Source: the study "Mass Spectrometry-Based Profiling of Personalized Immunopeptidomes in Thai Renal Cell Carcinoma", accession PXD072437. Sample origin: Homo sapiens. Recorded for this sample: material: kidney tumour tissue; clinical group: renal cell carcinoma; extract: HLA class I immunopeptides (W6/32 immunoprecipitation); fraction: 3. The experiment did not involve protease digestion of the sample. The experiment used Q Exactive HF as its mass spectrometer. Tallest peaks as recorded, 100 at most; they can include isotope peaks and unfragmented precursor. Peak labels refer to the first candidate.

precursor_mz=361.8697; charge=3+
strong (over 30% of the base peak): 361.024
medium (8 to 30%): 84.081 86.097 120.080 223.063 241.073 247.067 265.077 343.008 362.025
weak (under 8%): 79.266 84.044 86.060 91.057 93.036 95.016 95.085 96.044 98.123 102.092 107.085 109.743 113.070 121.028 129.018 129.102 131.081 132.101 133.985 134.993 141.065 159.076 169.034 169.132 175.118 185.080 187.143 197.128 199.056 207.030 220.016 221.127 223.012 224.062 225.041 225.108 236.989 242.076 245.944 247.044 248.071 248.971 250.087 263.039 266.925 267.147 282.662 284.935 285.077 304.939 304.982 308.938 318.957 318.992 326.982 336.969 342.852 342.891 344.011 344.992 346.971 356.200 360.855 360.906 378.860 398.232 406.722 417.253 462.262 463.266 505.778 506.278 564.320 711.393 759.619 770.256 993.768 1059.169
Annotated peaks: 175.118 = y1 +R, 417.253 = y3 +KN, 564.320 = y4 +F, 282.662 = y4^2+, 711.393 = y5 +F, 356.200 = y5^2+, 406.722 = y6^2+ +T, 159.076 = b2 +GT, 141.065 = b2-H2O, 131.081 = a2, 84.081 = imm(K-NH3), 86.097 = imm(L/I), 120.080 = imm(F)
Likeliest peptide: GTLTFFKNR
Probability: 99%
Modified residues: none
Molecular formula: C50H78N14O13
Monoisotopic mass: 1082.5873 Da
Precursor mass error: -0.0 ppm
Intensity explained: 18%
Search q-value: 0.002
Source protein: SPRY domain-containing SOCS box protein 3 (SPSB3, Q6PJ21)
Residues whose order the peaks leave open: G1-T2, K7-N8